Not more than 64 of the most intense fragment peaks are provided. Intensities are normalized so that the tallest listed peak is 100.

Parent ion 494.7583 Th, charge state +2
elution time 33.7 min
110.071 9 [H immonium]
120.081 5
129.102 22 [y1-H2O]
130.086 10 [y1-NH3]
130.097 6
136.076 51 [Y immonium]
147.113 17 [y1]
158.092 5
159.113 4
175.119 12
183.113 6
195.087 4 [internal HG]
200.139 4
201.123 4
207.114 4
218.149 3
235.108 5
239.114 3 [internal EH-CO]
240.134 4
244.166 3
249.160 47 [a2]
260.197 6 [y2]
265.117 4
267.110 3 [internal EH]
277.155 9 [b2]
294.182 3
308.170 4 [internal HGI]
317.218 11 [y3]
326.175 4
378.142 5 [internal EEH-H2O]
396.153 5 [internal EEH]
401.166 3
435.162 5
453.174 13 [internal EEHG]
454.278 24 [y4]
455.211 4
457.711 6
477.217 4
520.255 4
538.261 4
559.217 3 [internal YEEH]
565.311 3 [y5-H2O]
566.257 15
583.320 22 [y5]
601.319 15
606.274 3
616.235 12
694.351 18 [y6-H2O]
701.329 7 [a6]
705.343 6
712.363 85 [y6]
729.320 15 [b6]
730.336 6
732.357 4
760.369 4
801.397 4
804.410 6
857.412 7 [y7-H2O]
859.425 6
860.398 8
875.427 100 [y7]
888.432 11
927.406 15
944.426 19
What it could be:
1) LYEEHGIK, confident
Modified residues: none; Elemental formula: C45H69N11O14; Monoisotopic mass: 987.5025 Da; Mass error: -0.5 ppm; Share of listed intensity explained: 68%; Bonds covered: 7 of 7; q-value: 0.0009; From protein: Transaldolase (g.24552, A0A1B6FT49); Residues: 127-134; Precursor neutral mass: 987.502 Da

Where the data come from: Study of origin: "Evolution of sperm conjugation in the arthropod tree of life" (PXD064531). The study traces how sperm conjugation evolved across arthropods and uses comparative proteomics of spermatostyles (sperm conjugate structures) from true bugs to test for molecular convergence with beetles. Spermatostyles pooled from several males were prepared in two replicate samples per species, each split into four gel slices. Experimental condition: organism: Cuerna striata; material: spermatostyles (pooled from several males); extract: SDS-PAGE gel slice, in-gel tryptic digest; fraction: gel slice 2. Protease used: trypsin. Mass spectrometer: Orbitrap Fusion Lumos.